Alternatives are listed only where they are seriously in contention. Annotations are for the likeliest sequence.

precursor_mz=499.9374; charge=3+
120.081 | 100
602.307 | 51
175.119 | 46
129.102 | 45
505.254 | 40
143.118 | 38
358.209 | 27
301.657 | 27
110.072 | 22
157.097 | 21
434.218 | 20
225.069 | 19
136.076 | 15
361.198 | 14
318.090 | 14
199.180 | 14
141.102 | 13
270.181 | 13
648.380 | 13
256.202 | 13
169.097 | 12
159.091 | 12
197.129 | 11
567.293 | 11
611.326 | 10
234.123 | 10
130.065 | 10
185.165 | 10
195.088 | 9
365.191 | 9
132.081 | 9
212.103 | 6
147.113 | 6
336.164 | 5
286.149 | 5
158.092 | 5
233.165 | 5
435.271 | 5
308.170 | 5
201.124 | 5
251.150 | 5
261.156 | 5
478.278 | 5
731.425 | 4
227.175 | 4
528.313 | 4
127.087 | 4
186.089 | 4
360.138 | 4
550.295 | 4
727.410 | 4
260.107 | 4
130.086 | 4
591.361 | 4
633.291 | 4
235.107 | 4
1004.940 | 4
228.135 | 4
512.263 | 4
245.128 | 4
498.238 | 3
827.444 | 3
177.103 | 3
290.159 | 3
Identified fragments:
- 175.12: y1 +R
- 434.22: y3 +MQ
- 505.25: y4 +A
- 602.31: y5 +P
- 301.66: y5 2+
- 478.28: b4
- 591.36: b5 +L
- 648.38: b6 +G
- 158.09: y1-NH3
- 286.15: y2-NH3
- 143.12: a1
- 256.20: a2
- 141.10: int PA-CO
- 169.10: int PA
- 195.09: int HG
- 228.14: int GLG
- 251.15: int LH
- 260.11: int MQ
- 308.17: int LHG
- 365.19: int HGLG
- 110.07: imm. H
- 120.08: imm. F
Peptide matches:
1) [Carbamidomethyl]-ILHGLGFTPAMQR (prob. 0.35)
2) ILH[Carbamidomethyl]GLGFTPAMQR (prob. 0.35)
3) other (prob. 0.30)
Too few site-determining ions to place the modification firmly.

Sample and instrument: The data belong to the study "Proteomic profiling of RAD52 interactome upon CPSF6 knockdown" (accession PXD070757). The material is from Homo sapiens. Recorded for this sample: strain: HEK293T; material: cells; treatment: RAD52-FLAG bait; extract: anti-FLAG immunoprecipitation. Digestion: trypsin. Instrument: Q Exactive; fragmentation: HCD.